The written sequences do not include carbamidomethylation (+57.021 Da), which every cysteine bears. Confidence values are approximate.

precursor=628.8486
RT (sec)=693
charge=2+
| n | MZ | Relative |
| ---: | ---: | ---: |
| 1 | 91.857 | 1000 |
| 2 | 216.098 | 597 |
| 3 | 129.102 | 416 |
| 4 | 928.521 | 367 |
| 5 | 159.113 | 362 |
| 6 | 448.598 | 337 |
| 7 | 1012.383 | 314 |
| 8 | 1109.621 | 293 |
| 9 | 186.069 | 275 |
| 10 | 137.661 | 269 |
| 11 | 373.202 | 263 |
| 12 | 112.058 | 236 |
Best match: TNLANNKKPEK
Estimated confidence: 90%
Other candidates: nothing close
PTMs: none; Chemical formula: C53H93N17O18; Calculated mass: 1255.6884 Da; Matched intensity: 35%; From protein: Protein GVP36 (GVP36, P40531); Position in protein: 223-233; Measured neutral mass: 1255.683 Da; Residues whose order the peaks leave open: T1-N2, A4-K8, P9-K11
Annotated peaks: 373.20 -> y3, 928.52 -> y8, 216.10 -> b2, 129.10 -> y1-H2O

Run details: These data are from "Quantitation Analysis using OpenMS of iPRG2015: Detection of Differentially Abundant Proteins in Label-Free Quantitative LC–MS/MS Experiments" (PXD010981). Sample origin: Saccharomyces cerevisiae. Yeast tryptic digest (200 ng) spiked with six protein digests; reduced, iodoacetamide-alkylated, trypsin digested; 110 min C18 nanoLC gradient on Easy-nLC 1000; Q Exactive DDA top-10 HCD, profile mode. The sample: strain: S288c (ATCC 204508); material: tryptic digest of whole cells with spiked-in protein digests; spike-in mixture: sample 1. Enzyme used for proteolysis: trypsin. The measurements used Q Exactive as the mass spectrometer and HCD for fragmentation.